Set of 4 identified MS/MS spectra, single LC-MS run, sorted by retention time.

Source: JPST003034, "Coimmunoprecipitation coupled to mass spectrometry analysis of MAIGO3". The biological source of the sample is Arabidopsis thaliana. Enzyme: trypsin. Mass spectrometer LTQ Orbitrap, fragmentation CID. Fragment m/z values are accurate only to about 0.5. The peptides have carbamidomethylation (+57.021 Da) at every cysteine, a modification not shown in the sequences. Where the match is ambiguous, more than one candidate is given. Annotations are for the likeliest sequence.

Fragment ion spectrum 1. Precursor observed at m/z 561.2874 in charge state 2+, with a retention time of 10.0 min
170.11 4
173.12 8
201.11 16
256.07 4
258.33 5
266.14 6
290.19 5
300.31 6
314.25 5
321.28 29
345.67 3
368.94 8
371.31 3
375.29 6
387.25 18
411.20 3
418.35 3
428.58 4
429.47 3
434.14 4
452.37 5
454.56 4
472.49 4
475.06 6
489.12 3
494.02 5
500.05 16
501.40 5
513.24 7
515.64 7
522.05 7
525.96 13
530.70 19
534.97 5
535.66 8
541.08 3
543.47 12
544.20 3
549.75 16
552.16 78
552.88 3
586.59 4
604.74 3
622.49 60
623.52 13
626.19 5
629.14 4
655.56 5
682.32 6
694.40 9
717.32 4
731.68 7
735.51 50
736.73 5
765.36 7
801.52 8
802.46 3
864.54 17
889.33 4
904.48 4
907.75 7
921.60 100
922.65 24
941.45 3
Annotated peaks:
m/z 173.12: a2
m/z 201.11: b2
m/z 258.33: b3
m/z 321.28: y3
m/z 387.25: b4
m/z 525.96: y10 2+
m/z 552.16: precursor-H2O 2+
m/z 622.49: y6
m/z 623.52: y6 isotope
m/z 735.51: y7
m/z 801.52: b8
m/z 802.46: b8 isotope
m/z 864.54: y8
m/z 921.60: y9
m/z 922.65: y9 isotope
Plausible peptides:
- AEGEISTLSSK | confident
PTMs: none | Explained intensity: 61% | Order not fixed by the main ion series: S6-L8, S9-K11

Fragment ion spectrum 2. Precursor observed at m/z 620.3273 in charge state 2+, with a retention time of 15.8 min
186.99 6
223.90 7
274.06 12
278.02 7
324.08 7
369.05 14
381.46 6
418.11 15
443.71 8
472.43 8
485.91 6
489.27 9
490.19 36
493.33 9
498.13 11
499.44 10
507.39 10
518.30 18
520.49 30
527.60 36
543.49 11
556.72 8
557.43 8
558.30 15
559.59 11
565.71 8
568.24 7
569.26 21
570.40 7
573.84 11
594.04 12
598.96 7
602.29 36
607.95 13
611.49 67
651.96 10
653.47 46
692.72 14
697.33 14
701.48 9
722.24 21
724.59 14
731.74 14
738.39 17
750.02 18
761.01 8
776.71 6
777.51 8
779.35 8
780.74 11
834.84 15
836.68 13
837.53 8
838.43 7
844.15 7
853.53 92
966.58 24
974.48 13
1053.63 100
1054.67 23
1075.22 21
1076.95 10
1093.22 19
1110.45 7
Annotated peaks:
m/z 186.99: b2
m/z 274.06: b3
m/z 472.43: y4-H2O
m/z 490.19: y4
m/z 527.60: y9 2+
m/z 569.26: b6-H2O
m/z 570.40: b6-H2O isotope
m/z 611.49: precursor-H2O 2+
m/z 653.47: y5
m/z 724.59: y6
m/z 853.53: y7
m/z 966.58: y8
m/z 974.48: b9-H2O
m/z 1053.63: y9
m/z 1054.67: y9 isotope
Plausible peptides:
- SVSLEAYELTK | confident
PTMs: none | Explained intensity: 47% | Order not fixed by the main ion series: S1-V2, E8-K11

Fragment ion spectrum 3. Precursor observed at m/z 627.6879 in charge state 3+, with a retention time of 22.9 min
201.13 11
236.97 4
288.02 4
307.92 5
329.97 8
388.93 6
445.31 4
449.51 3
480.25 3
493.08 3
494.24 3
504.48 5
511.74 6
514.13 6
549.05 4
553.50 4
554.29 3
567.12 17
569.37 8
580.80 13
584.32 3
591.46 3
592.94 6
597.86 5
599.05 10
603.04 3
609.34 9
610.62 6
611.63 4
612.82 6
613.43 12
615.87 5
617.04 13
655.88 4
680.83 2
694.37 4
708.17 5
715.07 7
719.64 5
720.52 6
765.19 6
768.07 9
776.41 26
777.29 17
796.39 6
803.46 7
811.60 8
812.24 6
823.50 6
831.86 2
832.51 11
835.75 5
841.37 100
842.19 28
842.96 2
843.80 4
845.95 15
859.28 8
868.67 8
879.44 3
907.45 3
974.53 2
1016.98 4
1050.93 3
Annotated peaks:
m/z 201.13: b2
m/z 329.97: b3
m/z 612.82: y10 2+
m/z 776.41: y13 2+
m/z 841.37: y14 2+ or y7-H2O
m/z 907.45: b8
m/z 974.53: y8
Plausible peptides:
- SLEIITHLDNLQMLLK | confident
PTMs: none | Explained intensity: 30% | Order not fixed by the main ion series: S1-L2, I4-T6, H7-L8, D9-K16

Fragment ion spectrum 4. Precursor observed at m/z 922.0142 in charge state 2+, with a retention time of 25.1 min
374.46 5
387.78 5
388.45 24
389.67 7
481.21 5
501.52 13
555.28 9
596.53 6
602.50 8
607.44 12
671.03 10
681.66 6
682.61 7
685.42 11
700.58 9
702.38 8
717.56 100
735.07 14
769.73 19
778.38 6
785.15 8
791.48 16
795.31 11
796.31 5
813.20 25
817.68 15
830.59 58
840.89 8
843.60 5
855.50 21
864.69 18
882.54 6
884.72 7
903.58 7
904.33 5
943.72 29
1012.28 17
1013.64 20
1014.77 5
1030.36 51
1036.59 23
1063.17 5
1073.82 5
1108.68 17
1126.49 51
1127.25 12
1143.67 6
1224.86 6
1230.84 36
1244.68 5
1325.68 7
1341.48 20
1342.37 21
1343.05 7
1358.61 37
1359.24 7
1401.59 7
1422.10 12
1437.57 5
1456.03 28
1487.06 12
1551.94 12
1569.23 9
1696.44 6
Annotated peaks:
m/z 388.45: y3
m/z 501.52: y4
m/z 596.53: b5-NH3
m/z 602.50: y5
m/z 671.03: y12-H2O 2+
m/z 682.61: b6-H2O
m/z 700.58: b6 or y6-NH3
m/z 717.56: y6
m/z 735.07: y13-H2O 2+
m/z 795.31: b7-H2O
m/z 796.31: b7-H2O isotope
m/z 830.59: y7
m/z 864.69: y15 2+
m/z 882.54: b8-H2O
m/z 943.72: y8
m/z 1013.64: b9
m/z 1014.77: b9 isotope
m/z 1030.36: y9
m/z 1108.68: b10-H2O
m/z 1126.49: b10
m/z 1143.67: y10
m/z 1224.86: b11-NH3
m/z 1230.84: y11
m/z 1325.68: b12-NH3
m/z 1358.61: y12
m/z 1456.03: b13
m/z 1487.06: y13
m/z 1551.94: b14-NH3
Plausible peptides:
- DQLQQSLSLIDTLLQK | confident
PTMs: none | Explained intensity: 62% | Order not fixed by the main ion series: Q2-L3, L14-K16